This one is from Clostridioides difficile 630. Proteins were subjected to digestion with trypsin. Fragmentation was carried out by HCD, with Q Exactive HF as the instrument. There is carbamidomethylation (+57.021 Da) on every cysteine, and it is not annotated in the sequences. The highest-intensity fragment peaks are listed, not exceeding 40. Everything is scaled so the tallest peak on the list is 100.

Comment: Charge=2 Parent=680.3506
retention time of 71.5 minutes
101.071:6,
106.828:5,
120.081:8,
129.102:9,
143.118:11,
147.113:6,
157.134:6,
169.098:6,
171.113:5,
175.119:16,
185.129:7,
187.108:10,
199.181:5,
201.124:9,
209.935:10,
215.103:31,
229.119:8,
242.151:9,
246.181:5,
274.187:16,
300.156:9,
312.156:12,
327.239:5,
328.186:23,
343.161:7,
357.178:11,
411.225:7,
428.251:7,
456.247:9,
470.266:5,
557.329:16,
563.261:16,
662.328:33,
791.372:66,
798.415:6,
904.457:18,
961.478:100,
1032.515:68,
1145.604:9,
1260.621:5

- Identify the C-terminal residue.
  Arginine, R.

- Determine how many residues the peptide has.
  The peptide is 12 residues long.

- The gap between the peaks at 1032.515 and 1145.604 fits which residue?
  Taking the difference yields 113.089, in agreement with leucine or isoleucine (L/I), residue mass 113.084.

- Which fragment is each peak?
  y1 = 175.12, y2 = 274.19, y4 = 563.26, y5 = 662.33, y6 = 791.37, y7 = 904.46, y8 = 961.48, y9 = 1032.52, y10 = 1145.60, y11 = 1260.62, b2 = 215.10, b3 = 328.19, b5 = 456.25, a2 = 187.11, a5 = 428.25, int(GI-CO) = 143.12, int(IA-CO) = 157.13, int(GI) = 171.11, int(IA) = 185.13, int(DI-CO) = 201.12, int(DI) = 229.12, int(IAG) = 242.15, int(DIA) = 300.16, int(DIAG) = 357.18

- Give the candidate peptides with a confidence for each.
  1. VDIAGIEVCEVR [secure]

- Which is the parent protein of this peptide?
  Membrane protein (CD630_32280, Q17ZX3), residues 233 to 244.

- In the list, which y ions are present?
  y1, y2, y4, y5, y6, y7, y8, y9, y10 and y11.